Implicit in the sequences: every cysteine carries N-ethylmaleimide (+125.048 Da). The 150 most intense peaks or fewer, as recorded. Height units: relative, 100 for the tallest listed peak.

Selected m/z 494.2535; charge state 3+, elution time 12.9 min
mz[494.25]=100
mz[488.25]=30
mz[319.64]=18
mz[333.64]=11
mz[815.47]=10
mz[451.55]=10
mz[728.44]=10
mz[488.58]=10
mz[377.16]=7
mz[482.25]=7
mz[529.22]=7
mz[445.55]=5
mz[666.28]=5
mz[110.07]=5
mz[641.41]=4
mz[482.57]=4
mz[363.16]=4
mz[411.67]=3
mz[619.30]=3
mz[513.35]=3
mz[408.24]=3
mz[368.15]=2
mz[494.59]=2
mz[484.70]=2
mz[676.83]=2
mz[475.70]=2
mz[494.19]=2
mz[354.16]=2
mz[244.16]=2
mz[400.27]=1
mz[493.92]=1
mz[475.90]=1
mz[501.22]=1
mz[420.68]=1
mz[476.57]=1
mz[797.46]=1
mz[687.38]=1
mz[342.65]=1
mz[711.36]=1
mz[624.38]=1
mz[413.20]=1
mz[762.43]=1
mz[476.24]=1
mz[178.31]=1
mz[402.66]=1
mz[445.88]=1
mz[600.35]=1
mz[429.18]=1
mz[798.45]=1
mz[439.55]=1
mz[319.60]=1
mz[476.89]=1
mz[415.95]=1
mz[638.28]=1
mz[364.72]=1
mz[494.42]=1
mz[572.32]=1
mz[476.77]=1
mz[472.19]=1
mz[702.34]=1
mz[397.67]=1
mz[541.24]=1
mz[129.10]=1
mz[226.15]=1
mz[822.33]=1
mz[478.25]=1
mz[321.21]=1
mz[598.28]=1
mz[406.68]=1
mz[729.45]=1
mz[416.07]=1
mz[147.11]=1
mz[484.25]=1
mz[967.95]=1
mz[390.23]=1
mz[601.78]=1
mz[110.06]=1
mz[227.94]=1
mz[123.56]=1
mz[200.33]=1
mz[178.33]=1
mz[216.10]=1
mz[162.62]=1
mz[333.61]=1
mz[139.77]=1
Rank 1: RSCGHSSQLRPK (0.99)
PTMs: only the fixed ones
Elemental formula: C60H101N23O19S
Calculated mass: 1479.7365 Da
Backbone bonds with an ion: 9 of 11
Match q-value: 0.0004
Ions assigned: y1 147.11 | y2 244.16 | y3 400.27 | y4 513.35 | y5 641.41 | y5^2+ 321.21 | y6 728.44 | y6^2+ 364.72 | y7 815.47 | y7^2+ 408.24 | y8^2+ 476.77 | b3 472.19 | b4 529.22 | b5 666.28 | b5^2+ 333.64 | b6^2+ 377.16 | b7^2+ 420.68 | b8^2+ 484.70 | b9^2+ 541.24 | b10^2+ 619.30 | y1-H2O 129.10 | y2-H2O 226.15 | y5-NH3 624.38 | y7-H2O 797.46 | y7-NH3 798.45 | b6-H2O^2+ 368.15 | b7-H2O 822.33 | b7-H2O^2+ 411.67 | b8-H2O^2+ 475.70 | a4 501.22 | a5 638.28 | precursor-H2O^3+ 488.25 | precursor-NH3^3+ 488.58 | precursor^3+ 494.25 | internal SQ 216.10 | Imm-H 110.07 | precursor^3+ isotope 494.59 | y6 isotope 729.45

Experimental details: Species in the dataset: Yarrowia lipolytica and Rhodotorula toruloides. Recorded for this sample: strain: IFO0880; material: cells; method: label-free data-dependent acquisition, Orbitrap Fusion Lumos. Proteins were proteolysed with trypsin. Fragmentation: HCD.